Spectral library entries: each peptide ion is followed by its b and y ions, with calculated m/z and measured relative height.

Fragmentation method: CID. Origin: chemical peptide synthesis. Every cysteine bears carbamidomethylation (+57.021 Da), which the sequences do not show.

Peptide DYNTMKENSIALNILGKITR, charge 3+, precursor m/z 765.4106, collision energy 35
259.176/1 = y4^2,
276.167/3 = y2,
279.098/4 = b2,
344.229/4 = y6^2,
377.165/1 = b6^2,
389.251/11 = y3,
393.140/3 = b3,
400.771/4 = y7^2,
457.793/9 = y8^2,
494.188/9 = b4,
498.708/1 = b8^2,
514.335/14 = y9^2,
517.346/12 = y4,
542.224/6 = b9^2,
549.853/13 = y10^2,
574.367/83 = y5,
598.766/3 = b10^2,
606.395/3 = y11^2,
625.229/24 = b5,
634.285/11 = b11^2,
649.911/6 = y12^2,
687.451/100 = y6,
690.827/7 = b12^2,
706.933/16 = y13^2,
747.848/11 = b13^2,
753.324/5 = b6,
771.454/6 = y14^2,
800.535/30 = y7,
804.390/35 = b14^2,
835.502/64 = y15^2,
860.932/2 = b15^2,
882.366/5 = b7,
889.443/2 = b16^2,
901.022/47 = y16^2,
914.578/53 = y8,
951.546/36 = y17^2,
953.491/4 = b17^2,
996.409/5 = b8,
1008.567/26 = y18^2,
1010.033/13 = b18^2,
1027.662/23 = y9,
1060.556/5 = b19^2,
1083.441/18 = b9,
1098.699/23 = y10,
1196.525/9 = b10,
1211.783/2 = y11,
1267.562/14 = b11,
1298.815/1 = y12,
1380.646/4 = b12,
1412.858/1 = y13,
1494.689/3 = b13,
1541.901/1 = y14,
1607.773/2 = b14,
1720.857/1 = b15,
1777.879/1 = b16

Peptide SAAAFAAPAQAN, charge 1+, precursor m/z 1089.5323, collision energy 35
332.156/1 = y3,
403.194/1 = y4,
448.219/1 = b5,
500.246/100 = y5,
519.256/3 = b6,
571.283/29 = y6,
590.293/16 = b7,
642.321/9 = y7,
687.346/3 = b8,
758.383/8 = b9,
789.389/10 = y8,
860.426/6 = y9,
886.442/37 = b10,
931.463/5 = y10,
957.479/61 = b11,
1002.500/1 = y11

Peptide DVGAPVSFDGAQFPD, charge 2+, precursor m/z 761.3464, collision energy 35
215.103/1 = b2,
231.098/31 = y2,
272.124/5 = b3,
343.161/12 = b4,
378.166/25 = y3,
440.214/1 = b5,
506.225/6 = y4,
539.282/20 = b6,
577.262/3 = y5,
626.314/9 = b7,
634.283/14 = y6,
749.310/12 = y7,
773.383/12 = b8,
888.410/11 = b9,
896.378/10 = y8,
945.431/3 = b10,
983.411/36 = y9,
1016.468/11 = b11,
1082.479/1 = y10,
1144.527/44 = b12,
1179.532/28 = y11,
1250.569/1 = y12,
1291.595/100 = b13,
1307.590/1 = y13,
1406.659/1 = y14

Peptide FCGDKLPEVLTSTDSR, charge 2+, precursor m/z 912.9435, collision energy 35
262.151/1 = y2,
308.106/7 = b2,
365.128/2 = b3,
377.178/1 = y3,
474.218/3 = b8^2,
478.226/3 = y4,
480.155/7 = b4,
504.254/3 = y9^2,
565.258/4 = y5,
580.294/3 = b10^2,
608.250/8 = b5,
609.322/2 = y11^2,
630.818/5 = b11^2,
666.305/99 = y6,
673.370/3 = y12^2,
674.334/4 = b12^2,
721.334/34 = b6,
724.858/7 = b13^2,
759.394/10 = y14^2,
779.389/16 = y7,
818.387/15 = b7,
825.888/23 = b15^2,
839.409/49 = y15^2,
878.458/21 = y8,
947.429/6 = b8,
1007.500/7 = y9,
1046.498/15 = b9,
1104.553/100 = y10,
1159.582/17 = b10,
1217.637/21 = y11,
1260.629/3 = b11,
1345.732/5 = y12,
1448.709/4 = b13,
1460.759/2 = y13,
1517.781/2 = y14,
1563.736/19 = b14,
1650.768/1 = b15,
1677.811/9 = y15

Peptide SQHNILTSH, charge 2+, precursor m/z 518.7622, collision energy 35
156.077/12 = y1,
216.098/8 = b2,
229.124/1 = y4^2,
234.104/1 = b4^2,
243.109/8 = y2,
290.646/1 = b5^2,
344.156/14 = y3,
347.188/1 = b6^2,
353.157/8 = b3,
397.711/1 = b7^2,
411.217/100 = y7^2,
441.227/1 = b8^2,
457.241/18 = y4,
467.200/8 = b4,
475.246/3 = y8^2,
570.325/9 = y5,
580.284/15 = b5,
684.367/25 = y6,
693.368/14 = b6,
794.416/7 = b7,
821.426/36 = y7,
881.448/11 = b8,
949.485/1 = y8

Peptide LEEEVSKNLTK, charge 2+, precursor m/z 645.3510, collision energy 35
243.134/13 = b2,
248.160/9 = y2,
302.195/1 = y5^2,
361.245/5 = y3,
372.177/9 = b3,
395.245/4 = y7^2,
408.211/2 = b7^2,
459.766/8 = y8^2,
465.232/2 = b8^2,
475.287/15 = y4,
501.219/13 = b4,
524.288/100 = y9^2,
572.298/16 = b10^2,
588.809/21 = y10^2,
600.288/16 = b5,
603.382/17 = y5,
687.320/6 = b6,
690.414/56 = y6,
789.483/51 = y7,
815.415/4 = b7,
918.525/22 = y8,
929.457/4 = b8,
1042.542/13 = b9,
1047.568/39 = y9,
1143.589/20 = b10,
1176.611/1 = y10

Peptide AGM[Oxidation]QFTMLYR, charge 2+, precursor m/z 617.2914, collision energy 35
175.119/3 = y1,
276.101/18 = b3,
338.182/65 = y2,
342.181/1 = y5^2,
404.160/16 = b4,
451.266/49 = y3,
551.228/43 = b5,
553.262/61 = y8^2,
582.307/64 = y4,
652.276/15 = b6,
683.354/100 = y5,
783.316/19 = b7,
830.423/67 = y6,
896.400/39 = b8,
958.482/64 = y7,
1059.464/29 = b9,
1105.517/1 = y8,
1162.538/1 = y9

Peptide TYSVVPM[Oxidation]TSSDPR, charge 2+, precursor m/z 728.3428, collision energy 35
265.118/2 = b2,
272.172/16 = y2,
352.150/2 = b3,
387.199/1 = y3,
405.177/1 = y7^2,
451.219/4 = b4,
453.703/5 = y8^2,
474.231/1 = y4,
503.237/1 = y9^2,
550.287/17 = b5,
552.771/1 = y10^2,
561.263/1 = y5,
596.287/7 = y11^2,
647.340/1 = b6,
662.310/2 = y6,
677.819/1 = y12^2,
794.375/1 = b7,
809.346/1 = y7,
895.423/1 = b8,
906.399/100 = y8,
982.455/1 = b9,
1005.467/17 = y9,
1069.487/1 = b10,
1104.535/3 = y10,
1184.514/20 = b11,
1191.567/6 = y11,
1281.567/1 = b12

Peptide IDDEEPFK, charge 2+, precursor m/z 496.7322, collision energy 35
147.113/1 = y1,
229.118/26 = b2,
260.642/1 = y4^2,
294.181/1 = y2,
344.145/5 = b3,
382.677/1 = y6^2,
391.234/14 = y3,
440.190/2 = y7^2,
473.188/7 = b4,
520.277/8 = y4,
602.230/7 = b5,
649.319/10 = y5,
699.283/1 = b6,
764.346/100 = y6,
846.352/6 = b7,
879.373/54 = y7

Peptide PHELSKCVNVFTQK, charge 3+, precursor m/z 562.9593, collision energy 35
235.119/34 = b2,
239.126/1 = b4^2,
262.147/1 = y4^2,
275.171/2 = y2,
282.642/1 = b5^2,
311.682/1 = y5^2,
364.162/7 = b3,
368.703/1 = y6^2,
376.219/8 = y3,
418.237/3 = y7^2,
426.705/5 = b7^2,
476.239/12 = b8^2,
477.246/8 = b4,
498.253/7 = y8^2,
523.287/19 = y4,
533.261/6 = b9^2,
582.795/8 = b10^2,
605.816/12 = y10^2,
622.356/10 = y5,
656.329/6 = b11^2,
662.358/27 = y11^2,
692.373/7 = b6,
706.853/7 = b12^2,
726.879/100 = y12^2,
736.399/22 = y6,
770.882/10 = b13^2,
795.409/15 = y13^2,
835.467/8 = y7,
852.403/1 = b7,
951.472/2 = b8,
995.498/6 = y8,
1065.515/1 = b9,
1123.593/1 = y9,
1164.583/1 = b10,
1210.625/1 = y10,
1311.651/1 = b11,
1323.709/1 = y11,
1412.699/1 = b12,
1452.752/1 = y12

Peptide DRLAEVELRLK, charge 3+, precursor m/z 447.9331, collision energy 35
147.113/4 = y1,
193.113/1 = b3^2,
228.632/1 = b4^2,
260.197/2 = y2,
265.195/28 = y4^2,
272.135/4 = b2,
293.153/3 = b5^2,
329.716/9 = y5^2,
342.687/3 = b6^2,
379.250/49 = y6^2,
385.219/6 = b3,
407.209/3 = b7^2,
416.298/16 = y3,
456.257/18 = b4,
463.751/1 = b8^2,
479.290/2 = y8^2,
529.382/58 = y4,
535.832/5 = y9^2,
541.801/21 = b9^2,
585.299/100 = b5,
598.343/34 = b10^2,
658.425/52 = y5,
684.367/27 = b6,
757.493/8 = y6,
813.410/15 = b7,
886.536/1 = y7,
926.494/1 = b8,
957.573/1 = y8,
1070.657/1 = y9

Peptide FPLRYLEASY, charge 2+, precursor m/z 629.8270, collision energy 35
182.081/14 = y1,
245.128/3 = b2,
269.113/63 = y2,
339.192/1 = b5^2,
340.150/16 = y3,
358.213/2 = b3,
395.734/1 = b6^2,
451.224/10 = y7^2,
460.255/9 = b7^2,
469.193/16 = y4,
495.774/30 = b8^2,
507.766/1 = y8^2,
514.314/16 = b4,
539.290/70 = b9^2,
556.293/32 = y9^2,
582.277/4 = y5,
677.377/11 = b5,
745.340/5 = y6,
790.461/71 = b6,
901.441/8 = y7,
919.504/76 = b7,
990.541/100 = b8,
1014.525/12 = y8,
1077.573/42 = b9,
1111.578/4 = y9

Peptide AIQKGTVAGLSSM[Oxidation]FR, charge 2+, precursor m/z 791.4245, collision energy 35
313.187/8 = b3,
322.187/2 = y2,
385.232/1 = b8^2,
407.200/1 = y7^2,
441.282/6 = b4,
442.718/2 = y8^2,
469.223/3 = y3,
470.285/4 = b10^2,
492.253/5 = y9^2,
498.303/7 = b5,
556.255/10 = y4,
557.317/2 = b12^2,
571.287/2 = y11^2,
599.351/12 = b6,
635.335/33 = y12^2,
643.287/25 = y5,
698.420/25 = b7,
699.364/21 = y13^2,
756.371/16 = y6,
769.457/52 = b8,
813.392/57 = y7,
826.478/6 = b9,
884.429/64 = y8,
939.562/15 = b10,
983.498/27 = y9,
1026.594/8 = b11,
1084.546/22 = y10,
1113.626/5 = b12,
1141.567/100 = y11,
1260.662/3 = b13,
1269.662/15 = y12,
1397.721/3 = y13,
1407.730/4 = b14